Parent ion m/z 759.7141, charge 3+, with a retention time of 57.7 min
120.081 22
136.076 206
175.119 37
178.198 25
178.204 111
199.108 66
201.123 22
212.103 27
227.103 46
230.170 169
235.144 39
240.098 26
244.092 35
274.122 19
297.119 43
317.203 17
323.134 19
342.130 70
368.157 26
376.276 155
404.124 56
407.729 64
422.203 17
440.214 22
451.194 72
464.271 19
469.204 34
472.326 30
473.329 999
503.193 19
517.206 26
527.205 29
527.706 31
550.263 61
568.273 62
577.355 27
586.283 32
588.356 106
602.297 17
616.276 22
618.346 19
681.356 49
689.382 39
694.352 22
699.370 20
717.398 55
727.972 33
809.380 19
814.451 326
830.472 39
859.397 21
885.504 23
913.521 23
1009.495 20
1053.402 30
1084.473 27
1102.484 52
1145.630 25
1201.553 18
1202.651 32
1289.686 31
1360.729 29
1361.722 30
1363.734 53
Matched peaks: immonium Y = 136.076, PE-CO internal = 199.108, TV internal = 201.123, PE internal = 227.103, tag ion = 230.170, b2-H2O = 240.098, GGE internal = 244.092, LC(+57.02) internal = 274.122, b3-H2O = 297.119, PED internal = 342.130, b4-H2O = 368.157, y1 = 376.276, C(+57.02)GGE internal = 404.124, y5++ = 407.729, b5-H2O = 469.204, y2 = 473.329, b6-H2O = 568.273, b6 = 586.283, y3 = 588.356, y10++ = 681.356, b7 = 699.370, y4 = 717.398, y5 = 814.451, b8 = 859.397, y6 = 913.521, b11-H2O = 1084.473, b11 = 1102.484, b12 = 1201.553, y10 = 1361.722
Proposed sequence: EQGATVLC(+57.02)GGEVYVPEDPK(+229.16)
Probability: 99%
Close rivals: none found
PTMs: carbamidomethylation on C8 and a TMT 6/10/11-plex tag on K19
Elemental formula: C96[13C]4H158N23[15N]O34S
Matched intensity: 72%
Bonds covered: 12 of 18
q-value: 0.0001
Protein: 4-trimethylaminobutyraldehyde dehydrogenase (Aldh9a1, Q9JLJ2)
Location: 348-366
Precursor neutral mass: 2276.120 Da

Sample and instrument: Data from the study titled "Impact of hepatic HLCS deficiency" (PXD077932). The biological material was derived from Mus musculus. Experimental condition: run type: fraction series; material: liver; genotype: Hlcs floxed; time: 24 h fasted; tmt mix: eGFP-injected control and iCre-injected Hlcs liver knockout; fraction: 8. Cleaved with trypsin. These are HCD spectra acquired on Orbitrap Fusion Lumos.